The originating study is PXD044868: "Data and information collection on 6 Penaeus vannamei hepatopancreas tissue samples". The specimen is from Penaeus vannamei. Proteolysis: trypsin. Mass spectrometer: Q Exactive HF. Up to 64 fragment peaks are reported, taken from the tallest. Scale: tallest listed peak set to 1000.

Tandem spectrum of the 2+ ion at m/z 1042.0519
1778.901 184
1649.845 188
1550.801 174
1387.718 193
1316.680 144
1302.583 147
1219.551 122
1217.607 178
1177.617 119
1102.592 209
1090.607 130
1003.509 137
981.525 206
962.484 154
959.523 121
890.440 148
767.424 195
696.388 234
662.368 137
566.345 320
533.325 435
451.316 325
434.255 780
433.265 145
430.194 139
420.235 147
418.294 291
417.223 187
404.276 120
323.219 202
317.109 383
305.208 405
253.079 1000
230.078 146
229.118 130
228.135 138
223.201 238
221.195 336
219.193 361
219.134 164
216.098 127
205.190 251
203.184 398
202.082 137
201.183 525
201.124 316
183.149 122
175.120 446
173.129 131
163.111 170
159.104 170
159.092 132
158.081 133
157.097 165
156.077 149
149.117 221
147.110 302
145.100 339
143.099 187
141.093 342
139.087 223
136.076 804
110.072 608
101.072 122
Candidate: (+304.21)-EVYAVDVIVSTGEGQGR
Confidence: secure
Cleavages seen: 10 of 16; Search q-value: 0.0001; From protein: Putative proliferation-associated protein 2G4 (C7M84_017621, A0A3R7QDZ5); Position in protein: 219-235; Species: Penaeus vannamei; Peptide ends: one end was not made by the enzyme
Labelled peaks: 175.120 = y1, 417.223 = y4, 890.440 = y9, 1003.509 = y10, 1102.592 = y11, 1217.607 = y12, 1316.680 = y13, 1387.718 = y14, 1550.801 = y15, 1649.845 = y16, 434.255 = b1, 533.325 = b2, 696.388 = b3, 767.424 = b4, 981.525 = b6, 101.072 = imm. Q, 136.076 = imm. Y